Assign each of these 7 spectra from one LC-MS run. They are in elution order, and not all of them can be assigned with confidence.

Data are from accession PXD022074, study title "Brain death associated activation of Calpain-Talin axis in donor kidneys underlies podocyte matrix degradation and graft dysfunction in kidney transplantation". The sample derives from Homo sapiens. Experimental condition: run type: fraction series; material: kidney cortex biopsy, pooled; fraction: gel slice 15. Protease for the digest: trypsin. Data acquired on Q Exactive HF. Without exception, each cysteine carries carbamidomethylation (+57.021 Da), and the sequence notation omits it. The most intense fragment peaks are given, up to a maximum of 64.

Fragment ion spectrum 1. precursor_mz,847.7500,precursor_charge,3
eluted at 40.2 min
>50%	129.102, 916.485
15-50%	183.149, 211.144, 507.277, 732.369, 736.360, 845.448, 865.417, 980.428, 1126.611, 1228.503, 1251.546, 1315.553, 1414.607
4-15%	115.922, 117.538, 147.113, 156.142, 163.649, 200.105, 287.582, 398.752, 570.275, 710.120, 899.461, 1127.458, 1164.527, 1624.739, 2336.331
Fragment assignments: 147.113 is y1 +K, 736.360 is y6, 865.417 is y7 +E, 980.428 is y8 +D, 1127.458 is y9 +M[Oxidation], 1228.503 is y10 +T, 1315.553 is y11 +S, 1414.607 is y12 +V, 1624.739 is y14 +PL, 732.369 is b6, 845.448 is b7 +I, 916.485 is b8 +A, 507.277 is b9++ +P, 1126.611 is b10 +L, 129.102 is y1-H2O, 1251.546 is y11-CH4SO, 899.461 is b8-NH3, 183.149 is int PL-CO, 211.144 is int PL
Possible identities:
1. KFAQEQIAPLVSTM[Oxidation]DENSKMEK picked at isotope +1 (very high)

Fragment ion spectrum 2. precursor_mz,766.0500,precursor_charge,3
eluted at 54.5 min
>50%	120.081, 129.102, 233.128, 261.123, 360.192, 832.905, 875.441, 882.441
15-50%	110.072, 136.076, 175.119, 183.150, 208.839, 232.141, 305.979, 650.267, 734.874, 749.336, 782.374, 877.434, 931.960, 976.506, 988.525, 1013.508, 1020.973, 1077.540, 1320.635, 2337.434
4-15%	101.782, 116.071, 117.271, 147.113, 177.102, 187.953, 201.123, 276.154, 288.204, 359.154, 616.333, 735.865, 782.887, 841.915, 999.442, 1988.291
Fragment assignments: 175.119 is y1 +R, 650.267 is y4 +WEC, 749.336 is y5 +V, 877.434 is y6 +K, 976.506 is y7 +V, 1077.540 is y8 +T, 1320.635 is y10 +DQ, 782.374 is y13++ +GSV, 832.905 is y14++ +T, 882.441 is y15++ +V, 931.960 is y16++ +V, 1013.508 is y17++ +Y, 359.154 is int GSVD, 360.192 is int PYV, 136.076 is imm Y
Possible identities:
1. TAPYVVTGSVDQTVKVWECR picked at isotope +1 (very high)

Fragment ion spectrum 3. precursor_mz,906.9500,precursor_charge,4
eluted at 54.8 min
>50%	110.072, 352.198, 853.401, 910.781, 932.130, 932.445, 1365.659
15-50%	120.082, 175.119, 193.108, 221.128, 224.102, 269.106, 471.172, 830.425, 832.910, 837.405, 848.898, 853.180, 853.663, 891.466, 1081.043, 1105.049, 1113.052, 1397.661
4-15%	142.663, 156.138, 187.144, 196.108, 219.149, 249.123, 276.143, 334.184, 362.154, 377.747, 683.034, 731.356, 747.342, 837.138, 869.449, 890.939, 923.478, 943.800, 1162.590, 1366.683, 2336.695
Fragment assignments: 175.119 is y1 +R, 923.478 is y15++, 1113.052 is y19++, 1162.590 is y20++ +V, 1397.661 is y24++, 932.130 is y24+++, 352.198 is b3 +TIH, 731.356 is b6 +MTF, 830.425 is b7 +V, 334.184 is b3-H2O, 187.144 is a2, 471.172 is int PDEE, 110.072 is imm H, 120.082 is imm F
Possible identities:
1. TIHMTFVPDEEVGGHQGM[Oxidation]ELFVQRPEFHALR picked at isotope +1 (high)

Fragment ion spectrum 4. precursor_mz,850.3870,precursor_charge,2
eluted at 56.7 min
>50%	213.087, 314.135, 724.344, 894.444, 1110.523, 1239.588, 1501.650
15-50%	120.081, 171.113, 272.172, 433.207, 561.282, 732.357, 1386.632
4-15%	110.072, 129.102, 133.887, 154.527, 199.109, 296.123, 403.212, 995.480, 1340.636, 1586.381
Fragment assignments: 272.172 is y2 +PR, 403.212 is y3 +M, 561.282 is y5 +SA, 724.344 is y6 +Y, 894.444 is y8 +GL, 1110.523 is y10 +S[Formyl]T, 1386.632 is y12 +FE, 1501.650 is y13 +D, 199.109 is b2 +TP, 314.135 is b3 +D, 296.123 is b3-H2O, 171.113 is a2, 213.087 is int PD, 120.081 is imm F
Possible identities:
1. TPDFES[Formyl]TGLYSAMPR (high)

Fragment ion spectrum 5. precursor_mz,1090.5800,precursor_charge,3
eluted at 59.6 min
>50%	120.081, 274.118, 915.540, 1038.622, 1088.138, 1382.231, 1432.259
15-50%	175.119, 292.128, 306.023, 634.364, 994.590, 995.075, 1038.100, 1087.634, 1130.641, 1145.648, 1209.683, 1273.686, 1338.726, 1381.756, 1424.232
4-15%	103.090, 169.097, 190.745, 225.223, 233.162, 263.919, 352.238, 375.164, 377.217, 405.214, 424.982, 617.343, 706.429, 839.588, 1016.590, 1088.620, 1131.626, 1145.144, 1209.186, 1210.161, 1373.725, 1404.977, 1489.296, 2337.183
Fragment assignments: 175.119 is y1 +R, 634.364 is y5, 915.540 is y8 +PAI, 1016.590 is y9 +T, 1130.641 is y10 +N, 994.590 is y18++, 1038.100 is y19++ +S, 1087.634 is y20++ +V, 1145.144 is y21++ +D, 1209.186 is y22++ +Q, 1273.686 is y23++ +E, 1381.756 is y25++ +SE, 1432.259 is y26++ +T, 292.128 is b3 +GSF, 405.214 is b4 +I, 617.343 is y5-NH3, 274.118 is b3-H2O, 377.217 is a4, 169.097 is int PA, 120.081 is imm F, 1088.138 is y20++ M+1, 1145.648 is y21++ M+1, 1209.683 is y22++ M+1
Possible identities:
1. GSFITSEEQDVSPRPAPLLLNTPAIPSFKR picked at isotope +2 (moderate)
2. GSFITSEEQ[Deamidated]DVSPRPAPLLLNTPAIPSFKR picked at isotope +1 (very low)

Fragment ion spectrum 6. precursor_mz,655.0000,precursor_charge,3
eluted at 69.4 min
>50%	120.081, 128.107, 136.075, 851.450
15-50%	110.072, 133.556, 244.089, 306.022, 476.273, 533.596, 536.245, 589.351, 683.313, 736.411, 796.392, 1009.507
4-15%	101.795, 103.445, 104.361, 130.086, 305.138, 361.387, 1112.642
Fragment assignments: 476.273 is y4, 589.351 is y5 +L, 736.411 is y6 +F, 851.450 is y7 +D, 536.245 is b4, 683.313 is b5 +F, 796.392 is b6 +L, 130.086 is y1-NH3, 128.107 is a1, 110.072 is imm H, 120.081 is imm F
Possible identities:
1. [Acetyl]-LNEHFLNTTDFLDTIK (low)

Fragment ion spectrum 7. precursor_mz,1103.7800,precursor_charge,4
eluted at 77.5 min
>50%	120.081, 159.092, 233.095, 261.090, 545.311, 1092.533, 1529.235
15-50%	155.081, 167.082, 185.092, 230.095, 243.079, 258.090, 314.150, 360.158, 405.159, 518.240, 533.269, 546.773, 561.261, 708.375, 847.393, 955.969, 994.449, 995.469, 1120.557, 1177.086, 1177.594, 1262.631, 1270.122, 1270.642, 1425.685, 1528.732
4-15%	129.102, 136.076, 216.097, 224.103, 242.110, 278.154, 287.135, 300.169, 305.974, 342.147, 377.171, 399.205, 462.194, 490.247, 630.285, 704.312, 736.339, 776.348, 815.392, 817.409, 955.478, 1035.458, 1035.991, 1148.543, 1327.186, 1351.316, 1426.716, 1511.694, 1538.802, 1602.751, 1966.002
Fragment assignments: 278.154 is y2 +MK, 545.311 is y5 +PGL, 708.375 is y6 +Y, 995.469 is y9 +TGE, 1092.533 is y10 +P, 546.773 is y10++, 1262.631 is y12 +GL, 1425.685 is y13 +Y, 1538.802 is y14 +I, 955.478 is y17++ +PHH, 1120.557 is y20++ +GLC, 1177.086 is y21++ +L, 1270.122 is y22++ +W, 1528.732 is y26++, 261.090 is b2 +EM, 360.158 is b3 +V, 1602.751 is b28++, 129.102 is y1-H2O, 243.079 is b2-H2O, 342.147 is b3-H2O, 233.095 is a2, 155.081 is int PG, 216.097 is int SQ, 230.095 is int PC-CO, 258.090 is int PC, 287.135 is int SQA, 300.169 is int LW, 399.205 is int PGLM, 405.159 is int FPC, 462.194 is int PGSYG, 518.240 is int PCFL, 561.261 is int PGSYGV, 817.409 is int PCFLWL, 120.081 is imm F, 136.076 is imm Y, 159.092 is imm W, 1177.594 is y21++ M+1, 1529.235 is y26++ M+1
Possible identities:
1. EMVPGSYGVSQAFPCFLWLGLCPHHIYGLPTGEYPGLMK picked at isotope +3 (moderate)
2. EMVPGSYGVSQ[Deamidated]AFPCFLWLGLCPHHIYGLPTGEYPGLMK picked at isotope +2 (very low)